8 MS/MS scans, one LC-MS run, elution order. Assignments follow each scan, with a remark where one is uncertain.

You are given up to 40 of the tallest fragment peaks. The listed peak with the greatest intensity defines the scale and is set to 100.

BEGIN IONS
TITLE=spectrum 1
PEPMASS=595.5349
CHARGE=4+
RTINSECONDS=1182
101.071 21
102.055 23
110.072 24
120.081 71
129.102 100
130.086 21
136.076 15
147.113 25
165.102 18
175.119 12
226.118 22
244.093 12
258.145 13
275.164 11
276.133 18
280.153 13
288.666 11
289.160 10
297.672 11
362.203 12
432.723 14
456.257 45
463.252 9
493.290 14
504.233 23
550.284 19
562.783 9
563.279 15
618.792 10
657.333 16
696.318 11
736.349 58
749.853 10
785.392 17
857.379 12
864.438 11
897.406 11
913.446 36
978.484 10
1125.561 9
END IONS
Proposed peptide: KINHTASENEEFNKGESTSQK isolated at M+1
Confidence: 0.95
Could also be: nothing close
Backbone bonds with an ion: 11 of 20
Residues the ladder does not order: K1-H4, S7-E11, G15-E16, S19-Q20
Assigned peaks:
129.102,y1-H2O
120.081,F immonium
736.349,y7
147.113,y1
110.072,H immonium
102.055,E immonium
130.086,y1-NH3
101.071,Q immonium
550.284,y5
165.102,b4^3+
563.279,y10^2+
432.723,y8^2+
493.290,b4
258.145,y2-NH3
857.379,y15^2+
362.203,y3
244.093,int EN
864.438,y8
288.666,b5-H2O^2+
297.672,b5^2+
289.160,b5-NH3^2+
618.792,y11-H2O^2+
978.484,y9
463.252,y4
1125.561,y10

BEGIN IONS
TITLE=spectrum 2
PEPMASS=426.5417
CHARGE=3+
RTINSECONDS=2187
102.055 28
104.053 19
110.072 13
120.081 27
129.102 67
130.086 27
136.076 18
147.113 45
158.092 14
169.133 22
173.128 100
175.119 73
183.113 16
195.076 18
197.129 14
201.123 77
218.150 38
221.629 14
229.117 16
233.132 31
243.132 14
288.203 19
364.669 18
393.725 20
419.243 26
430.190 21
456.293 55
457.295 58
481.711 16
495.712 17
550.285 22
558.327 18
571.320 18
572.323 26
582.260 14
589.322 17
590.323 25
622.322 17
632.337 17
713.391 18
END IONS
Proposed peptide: (+27.99)-RREEEMMIR
Confidence: 0.50
Could also be: nothing close
Assigned peaks:
175.119,y1
102.055,E immonium
419.243,y3
550.285,y4
430.190,b6^2+
288.203,y2
104.053,M immonium
364.669,b5^2+
495.712,b7^2+
582.260,b4-NH3
158.092,y1-NH3

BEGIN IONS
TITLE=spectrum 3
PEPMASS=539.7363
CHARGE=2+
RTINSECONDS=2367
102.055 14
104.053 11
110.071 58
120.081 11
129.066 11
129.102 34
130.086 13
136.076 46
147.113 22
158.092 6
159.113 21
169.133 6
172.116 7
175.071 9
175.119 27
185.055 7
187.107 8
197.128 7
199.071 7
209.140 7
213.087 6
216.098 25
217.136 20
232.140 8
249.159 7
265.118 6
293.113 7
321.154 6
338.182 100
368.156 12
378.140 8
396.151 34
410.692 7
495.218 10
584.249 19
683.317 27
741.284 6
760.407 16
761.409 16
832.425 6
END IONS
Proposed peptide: (+27.99)-ETHVMDYR
Confidence: 0.75
Could also be: ET(+27.99)HVMDYR (confidence 0.10)
Positional isomers that this scan does not fully resolve.
Assigned peaks (top candidate):
338.182,y2
110.071,H immonium
136.076,Y immonium
396.151,b3
683.317,y5
175.119,y1
584.249,y4
102.055,E immonium
368.156,a3
104.053,M immonium
495.218,b4
378.140,b3-H2O
410.692,y6^2+
158.092,y1-NH3
321.154,y2-NH3
741.284,b6

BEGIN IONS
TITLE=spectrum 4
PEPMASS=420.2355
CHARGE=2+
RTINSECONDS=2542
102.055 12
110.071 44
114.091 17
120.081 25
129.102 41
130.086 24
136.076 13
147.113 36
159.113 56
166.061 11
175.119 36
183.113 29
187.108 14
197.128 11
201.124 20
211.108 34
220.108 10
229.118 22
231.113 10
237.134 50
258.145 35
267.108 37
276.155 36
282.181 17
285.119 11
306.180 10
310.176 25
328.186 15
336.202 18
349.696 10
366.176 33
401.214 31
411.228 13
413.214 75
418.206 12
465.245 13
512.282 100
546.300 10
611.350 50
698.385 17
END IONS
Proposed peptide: (+27.99)-LSVVHEK
Confidence: 0.90
Could also be: nothing close
Backbone bonds with an ion: 6 of 6
Residues the ladder does not order: none
Assigned peaks:
512.282,y4
413.214,y3
159.113,int SV-CO
237.134,int VH
611.350,y5
110.071,H immonium
129.102,y1-H2O
267.108,int HE
276.155,y2
147.113,y1
258.145,y2-H2O
211.108,b2-H2O
366.176,int VHE
310.176,b3-H2O
130.086,y1-NH3
229.118,b2
201.124,a2
336.202,int VVH
114.091,a1
698.385,y6
328.186,b3
187.108,int SV
411.228,prec-H2O^2+
465.245,int VVHE
102.055,E immonium
349.696,y6^2+
546.300,b5-H2O
306.180,y5^2+

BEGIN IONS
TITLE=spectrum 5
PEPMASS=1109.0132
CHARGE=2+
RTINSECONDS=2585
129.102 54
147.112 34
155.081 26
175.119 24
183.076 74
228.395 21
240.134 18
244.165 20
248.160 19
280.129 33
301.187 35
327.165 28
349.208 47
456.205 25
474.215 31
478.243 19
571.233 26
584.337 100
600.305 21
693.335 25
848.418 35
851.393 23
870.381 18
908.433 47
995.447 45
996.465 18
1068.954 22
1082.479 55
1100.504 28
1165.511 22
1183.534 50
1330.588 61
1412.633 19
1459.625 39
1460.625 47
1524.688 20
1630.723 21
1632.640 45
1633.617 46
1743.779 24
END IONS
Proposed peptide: (+27.99)-TKSENGLEFTSSGSANTETTK
Confidence: 0.85
Could also be: nothing close
Backbone bonds with an ion: 13 of 20
Residues the ladder does not order: T1-E4, N5-L7, S14-A15, N16-T17
Assigned peaks:
1330.588,y13
1082.479,y11
129.102,y1-H2O
1183.534,y12
349.208,y3
908.433,y9
1460.625,y14 13C
995.447,y10
1459.625,y14
147.112,y1
474.215,b4
327.165,b3-H2O
1100.504,prec-NH3^2+
571.233,b5-NH3
693.335,y6
456.205,b4-H2O
1743.779,y17
851.393,y8
1165.511,y12-H2O
1524.688,b15
248.160,y2
478.243,y4
240.134,b2-H2O
870.381,b17^2+

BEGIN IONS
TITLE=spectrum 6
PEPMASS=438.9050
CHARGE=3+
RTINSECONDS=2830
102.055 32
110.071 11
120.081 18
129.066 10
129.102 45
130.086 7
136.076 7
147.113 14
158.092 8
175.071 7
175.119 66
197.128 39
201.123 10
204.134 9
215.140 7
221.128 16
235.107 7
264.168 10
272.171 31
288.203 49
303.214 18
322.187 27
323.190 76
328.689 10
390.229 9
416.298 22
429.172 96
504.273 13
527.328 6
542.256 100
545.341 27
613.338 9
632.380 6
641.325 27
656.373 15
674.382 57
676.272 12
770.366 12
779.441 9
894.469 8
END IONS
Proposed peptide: (+27.99)-REDLVEEIKR
Confidence: 0.80
Could also be: nothing close
Assigned peaks:
542.256,b4
429.172,b3
175.119,y1
674.382,y5
102.055,E immonium
545.341,y4
641.325,b5
416.298,y3
303.214,y2
656.373,y5-H2O
770.366,b6
264.168,y4-H2O^2+
328.689,y5-H2O^2+
158.092,y1-NH3
527.328,y4-H2O

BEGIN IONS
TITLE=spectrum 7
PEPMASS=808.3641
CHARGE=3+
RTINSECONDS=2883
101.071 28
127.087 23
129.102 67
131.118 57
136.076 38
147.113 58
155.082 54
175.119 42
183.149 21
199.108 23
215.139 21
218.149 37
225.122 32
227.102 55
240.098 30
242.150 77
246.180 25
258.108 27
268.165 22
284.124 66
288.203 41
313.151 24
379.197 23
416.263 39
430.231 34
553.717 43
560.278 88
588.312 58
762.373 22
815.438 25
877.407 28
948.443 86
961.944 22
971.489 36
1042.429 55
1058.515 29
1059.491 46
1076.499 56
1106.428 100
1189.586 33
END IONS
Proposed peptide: unassigned

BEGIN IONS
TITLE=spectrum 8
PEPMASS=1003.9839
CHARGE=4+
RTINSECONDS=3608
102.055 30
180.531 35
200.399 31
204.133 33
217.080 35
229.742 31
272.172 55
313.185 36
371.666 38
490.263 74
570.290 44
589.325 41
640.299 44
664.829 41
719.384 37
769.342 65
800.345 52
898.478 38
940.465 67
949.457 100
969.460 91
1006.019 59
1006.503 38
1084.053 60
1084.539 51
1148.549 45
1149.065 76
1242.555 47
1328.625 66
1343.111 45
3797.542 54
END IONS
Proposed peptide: REEGPAETVGSEASDTVEGVLPSKQEPENDQGVVSQAGK isolated at M+2
Confidence: 0.90
Could also be: nothing close
Backbone bonds with an ion: 11 of 38
Residues the ladder does not order: R1-A6, T8-V9, G10-E12, A13-E18, G19-V20, P22-E26, P27-V33, S35-A37, G38-K39
Assigned peaks:
949.457,y18^2+
969.460,b9
490.263,y5
940.465,y18-H2O^2+
1328.625,y13
769.342,b7
1084.053,y21^2+
1006.019,y19^2+
800.345,b16-NH3^2+
1084.539,y11-H2O
1242.555,b12
570.290,int PSKQE
640.299,b6
664.829,y13^2+
589.325,y6
313.185,int PSK
217.080,int SE
204.133,y2
102.055,E immonium

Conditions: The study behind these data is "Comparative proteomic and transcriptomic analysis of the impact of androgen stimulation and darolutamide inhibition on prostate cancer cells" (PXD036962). The sample comes from Homo sapiens. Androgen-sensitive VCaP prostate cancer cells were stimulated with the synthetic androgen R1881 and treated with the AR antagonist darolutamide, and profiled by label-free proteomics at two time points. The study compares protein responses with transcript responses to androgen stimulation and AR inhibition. Sample details: strain: VCaP; material: prostate cancer cell line. The digesting enzyme was trypsin. Instrument: Q Exactive Plus, HCD.